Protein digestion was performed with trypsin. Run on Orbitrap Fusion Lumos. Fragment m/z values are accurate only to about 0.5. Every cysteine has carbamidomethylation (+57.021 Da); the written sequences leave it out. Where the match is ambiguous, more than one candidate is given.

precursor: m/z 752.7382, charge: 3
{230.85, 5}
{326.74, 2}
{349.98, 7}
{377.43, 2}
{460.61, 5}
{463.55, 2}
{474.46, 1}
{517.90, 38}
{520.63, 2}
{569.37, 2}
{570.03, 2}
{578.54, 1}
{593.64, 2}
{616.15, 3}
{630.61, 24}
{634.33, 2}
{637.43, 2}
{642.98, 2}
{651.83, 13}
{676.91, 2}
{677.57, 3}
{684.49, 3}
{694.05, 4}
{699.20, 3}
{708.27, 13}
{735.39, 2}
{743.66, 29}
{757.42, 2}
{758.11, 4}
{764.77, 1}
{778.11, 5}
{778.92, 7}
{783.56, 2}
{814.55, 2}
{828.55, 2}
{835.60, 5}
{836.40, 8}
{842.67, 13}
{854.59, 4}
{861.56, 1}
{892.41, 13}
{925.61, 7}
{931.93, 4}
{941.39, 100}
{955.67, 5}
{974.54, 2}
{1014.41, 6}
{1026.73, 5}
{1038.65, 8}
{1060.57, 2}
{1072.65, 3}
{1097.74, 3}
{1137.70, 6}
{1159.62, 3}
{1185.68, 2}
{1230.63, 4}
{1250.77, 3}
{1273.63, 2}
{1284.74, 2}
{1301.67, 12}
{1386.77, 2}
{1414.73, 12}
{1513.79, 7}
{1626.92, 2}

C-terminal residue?
The residue is arginine (R).

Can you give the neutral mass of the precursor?
A neutral mass of 2255.193 Da follows from (m/z − 1.00728) × 3.

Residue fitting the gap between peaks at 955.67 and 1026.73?
Between the peaks lies a gap of 71.06, matching alanine (A), for which the residue mass is 71.04.

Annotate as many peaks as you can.
ion	m/z
y4++	230.85
b6-H2O	569.37
b12++	616.15
y6	630.61
b7-H2O	684.49
b14++	708.27
y7	743.66
b15++	757.42
y15++	778.11
y16++	835.60
y8	842.67
y17++	892.41
y9	955.67
y19++	1014.41
y10	1026.73
b10	1060.57
y11	1097.74
b11	1159.62
b12	1230.63
b13	1301.67
b14	1414.73
b15	1513.79
b16	1626.92

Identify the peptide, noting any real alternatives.
  GGDFPLDSDRVAALVLLGGVER (0.99)

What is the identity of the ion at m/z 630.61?
The peak at m/z 630.61 is the ion y6, which here means the last 6 residues (LGGVER), charge 1+.